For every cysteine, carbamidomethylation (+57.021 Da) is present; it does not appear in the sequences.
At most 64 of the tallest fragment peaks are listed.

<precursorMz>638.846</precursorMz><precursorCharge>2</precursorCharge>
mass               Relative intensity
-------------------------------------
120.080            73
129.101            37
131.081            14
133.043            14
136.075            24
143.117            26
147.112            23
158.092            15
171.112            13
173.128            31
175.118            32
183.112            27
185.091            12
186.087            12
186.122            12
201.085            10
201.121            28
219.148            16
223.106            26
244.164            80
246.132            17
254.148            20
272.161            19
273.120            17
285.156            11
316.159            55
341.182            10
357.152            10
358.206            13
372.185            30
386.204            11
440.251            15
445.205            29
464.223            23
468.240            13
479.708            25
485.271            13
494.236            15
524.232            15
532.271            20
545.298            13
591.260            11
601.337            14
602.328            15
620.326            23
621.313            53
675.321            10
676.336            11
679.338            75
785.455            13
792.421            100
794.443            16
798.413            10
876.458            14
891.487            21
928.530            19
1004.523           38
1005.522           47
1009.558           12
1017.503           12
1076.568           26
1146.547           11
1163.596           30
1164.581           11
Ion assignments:
120.08,imm F
129.10,y1-H2O
147.11,y1
158.09,int. AN-CO
173.13,a2
183.11,b2-H2O
186.09,int. AN
201.12,b2
244.16,y2
254.15,b3-H2O
272.16,b3
273.12,int. SAN
285.16,int. ANV
341.18,y3-NH3
358.21,y3
372.19,int. SANV
386.20,b4
468.24,b5-NH3
485.27,b5
532.27,y5
679.34,y6
792.42,y7
891.49,y8
1005.52,y9
1076.57,y10
1163.60,y11
Plausible peptides: {"ISANVIFSSNPK": "99%"}
Modified residues: none; Calculated mass: 1275.6823 Da; Matched intensity: 53%; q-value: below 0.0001; Protein: RSD-2 domain-containing protein (rsd-2, Q9XUE3); Residues: 547-558; Organism: Caenorhabditis elegans; Order not shown by the fragments: none

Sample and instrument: Source organism: Caenorhabditis elegans. Digestion was done with trypsin. Fragmentation by HCD; spectra measured on Orbitrap Exploris 480.